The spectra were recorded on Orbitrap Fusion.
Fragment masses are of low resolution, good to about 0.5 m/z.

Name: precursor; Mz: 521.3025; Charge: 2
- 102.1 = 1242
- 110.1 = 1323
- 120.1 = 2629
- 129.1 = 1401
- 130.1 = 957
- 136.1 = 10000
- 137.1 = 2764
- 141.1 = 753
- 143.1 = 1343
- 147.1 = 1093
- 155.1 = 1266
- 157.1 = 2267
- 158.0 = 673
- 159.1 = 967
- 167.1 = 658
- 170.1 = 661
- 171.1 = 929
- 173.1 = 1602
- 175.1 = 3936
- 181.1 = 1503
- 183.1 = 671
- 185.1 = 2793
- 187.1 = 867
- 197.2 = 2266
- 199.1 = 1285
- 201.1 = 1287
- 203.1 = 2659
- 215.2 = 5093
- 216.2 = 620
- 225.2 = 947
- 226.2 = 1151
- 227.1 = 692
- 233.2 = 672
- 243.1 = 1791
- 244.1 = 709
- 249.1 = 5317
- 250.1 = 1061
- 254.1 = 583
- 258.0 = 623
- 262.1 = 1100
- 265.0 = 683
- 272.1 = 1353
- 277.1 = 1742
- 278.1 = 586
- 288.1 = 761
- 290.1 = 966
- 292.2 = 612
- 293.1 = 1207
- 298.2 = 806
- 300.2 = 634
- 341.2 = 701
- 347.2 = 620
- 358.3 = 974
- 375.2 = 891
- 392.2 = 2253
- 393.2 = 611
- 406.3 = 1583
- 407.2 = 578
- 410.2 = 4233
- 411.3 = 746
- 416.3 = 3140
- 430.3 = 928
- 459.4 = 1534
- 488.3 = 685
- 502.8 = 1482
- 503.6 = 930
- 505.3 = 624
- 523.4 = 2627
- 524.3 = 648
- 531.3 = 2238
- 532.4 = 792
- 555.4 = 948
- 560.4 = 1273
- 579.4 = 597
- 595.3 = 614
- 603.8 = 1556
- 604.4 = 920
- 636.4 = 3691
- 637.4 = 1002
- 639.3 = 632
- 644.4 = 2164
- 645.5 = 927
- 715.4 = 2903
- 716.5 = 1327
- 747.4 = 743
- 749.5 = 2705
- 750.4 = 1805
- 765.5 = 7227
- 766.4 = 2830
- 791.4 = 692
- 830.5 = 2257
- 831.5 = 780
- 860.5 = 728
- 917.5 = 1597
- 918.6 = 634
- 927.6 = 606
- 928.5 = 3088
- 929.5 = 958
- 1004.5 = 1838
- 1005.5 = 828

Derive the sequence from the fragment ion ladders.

The precursor's neutral mass is 1040.590 Da, given m/z 521.3025 and charge 2+.

Reading from the C-terminal end, the y series starts at water plus a proton (19.018):
y 185.1: +166.1 = a gap, not read here
y 410.2: +225.1 = tentatively K/Q + P, order unknown
y 523.4: +113.2 = L/I
y 636.4: +113.0 = L/I
y 765.5: +129.1 = E
y 928.5: +163.0 = Y
Whole peptide (MH+) minus the last y ion: 113.1 = L/I

For the b series, read from the N-terminus and start from a proton (1.007):
b2 277.1: +276.1 = tentatively E + F, or E + M(+15.99), or L/I + Y, order unknown
b3 406.3: +129.2 = E

These steps get as far as LYELL<225.1><166.1>, leaving the gaps open. Any L could be I.

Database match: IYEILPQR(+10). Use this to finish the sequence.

225.1 Da is PQ, whose residues add up to 225.111.
166.1 Da is R(+10), whose residues add up to 166.109.
Its calculated mass is 1040.589 Da, and the precursor gives 1040.590.

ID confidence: very strong, 99%
Annotation: y1 185.1, y3 410.2, y4 523.4, y5 636.4, y6 765.5, y7 928.5, b2 277.1, b3 406.3, y1-H2O 167.1, y3-H2O 392.2, y4-H2O 505.3, y6-H2O 747.4, a2 249.1, a5 604.4, immonium Y 136.1, b3 isotope 407.2, y3 isotope 411.3, y4 isotope 524.3, y5 isotope 637.4, y6 isotope 766.4, y7 isotope 929.5